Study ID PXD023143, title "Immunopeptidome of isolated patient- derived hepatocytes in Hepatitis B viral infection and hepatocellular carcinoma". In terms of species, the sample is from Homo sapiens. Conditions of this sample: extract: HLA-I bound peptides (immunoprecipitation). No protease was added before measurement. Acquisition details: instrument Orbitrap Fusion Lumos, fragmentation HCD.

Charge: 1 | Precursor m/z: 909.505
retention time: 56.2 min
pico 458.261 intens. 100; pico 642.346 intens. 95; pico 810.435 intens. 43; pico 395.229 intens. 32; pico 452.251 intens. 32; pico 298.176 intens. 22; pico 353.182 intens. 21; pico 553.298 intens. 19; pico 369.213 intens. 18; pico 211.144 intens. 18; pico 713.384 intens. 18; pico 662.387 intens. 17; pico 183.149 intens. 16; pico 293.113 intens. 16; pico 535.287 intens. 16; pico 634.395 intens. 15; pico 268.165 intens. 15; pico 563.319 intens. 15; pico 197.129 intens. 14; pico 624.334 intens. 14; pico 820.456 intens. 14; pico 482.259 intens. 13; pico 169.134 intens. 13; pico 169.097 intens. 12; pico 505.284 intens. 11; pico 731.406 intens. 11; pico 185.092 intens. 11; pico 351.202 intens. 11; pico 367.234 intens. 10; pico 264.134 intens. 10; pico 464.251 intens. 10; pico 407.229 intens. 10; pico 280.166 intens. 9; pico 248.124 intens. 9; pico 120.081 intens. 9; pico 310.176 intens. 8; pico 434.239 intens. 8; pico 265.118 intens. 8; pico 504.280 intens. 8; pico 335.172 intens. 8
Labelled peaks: 248.12: y3; 458.26: y5; 642.35: y7; 713.38: y8; 810.44: y9; 197.13: b2; 268.17: b3; 452.25: b5; 662.39: b7; 820.46: b9; 624.33: y7-H2O; 434.24: b5-H2O; 731.41: b8-H2O; 169.13: a2; 634.40: a7; 169.10: internal PA; 183.15: internal PL-CO; 185.09: internal PS; 211.14: internal PL; 280.17: internal SPL-H2O; 298.18: internal SPL; 353.18: internal PAPS; 369.21: internal PLSA; 395.23: internal PSPL; 482.26: internal PSPLS; 553.30: internal PSPLSA; 563.32: internal PAPSPL
Top candidate: VPAPSPLSAA
Reliability: 99%
Other possibilities: none
PTMs: none
Chemical formula: C41H68N10O13
Bond coverage: 6 of 9
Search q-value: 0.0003
Protein match: Reticulon-4 (RTN4, Q9NQC3)
Protein's organism: Homo sapiens
Order not shown by the fragments: P4-S5, P6-L7, S8-A9